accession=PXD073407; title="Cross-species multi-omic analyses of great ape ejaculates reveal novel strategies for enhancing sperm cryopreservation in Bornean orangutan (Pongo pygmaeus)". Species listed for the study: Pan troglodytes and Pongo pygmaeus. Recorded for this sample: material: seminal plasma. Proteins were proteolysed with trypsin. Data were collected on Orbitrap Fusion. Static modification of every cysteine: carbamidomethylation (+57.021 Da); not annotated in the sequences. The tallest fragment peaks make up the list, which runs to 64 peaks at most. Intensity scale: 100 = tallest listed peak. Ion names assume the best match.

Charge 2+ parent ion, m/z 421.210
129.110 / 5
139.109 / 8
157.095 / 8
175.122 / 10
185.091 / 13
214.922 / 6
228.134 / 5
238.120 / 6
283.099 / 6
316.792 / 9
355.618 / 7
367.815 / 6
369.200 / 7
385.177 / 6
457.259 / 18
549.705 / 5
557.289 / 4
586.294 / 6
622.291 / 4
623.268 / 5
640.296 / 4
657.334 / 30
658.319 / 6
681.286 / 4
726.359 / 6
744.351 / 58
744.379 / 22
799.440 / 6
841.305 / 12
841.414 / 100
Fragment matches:
y1+ +R: 175.122
y4+ +GPQ: 457.259
y5+ +E: 586.294
y6+ +A: 657.334
y7+ +S: 744.351
b2+ +PS: 185.091
b4+ +AE: 385.177
y6-NH3+: 640.296
y7-H2O+: 726.359
b3-H2O+: 238.120
a2+: 157.095
a3+: 228.134
Potential peptides:
  PSAEGPQR (99%)
Modifications: none | Calculated monoisotopic mass: 840.4090 Da | Cleavages seen: 5 of 7 | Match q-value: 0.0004 | Cleavage: one end was not made by the enzyme | Stretches of unproven order: G5-Q7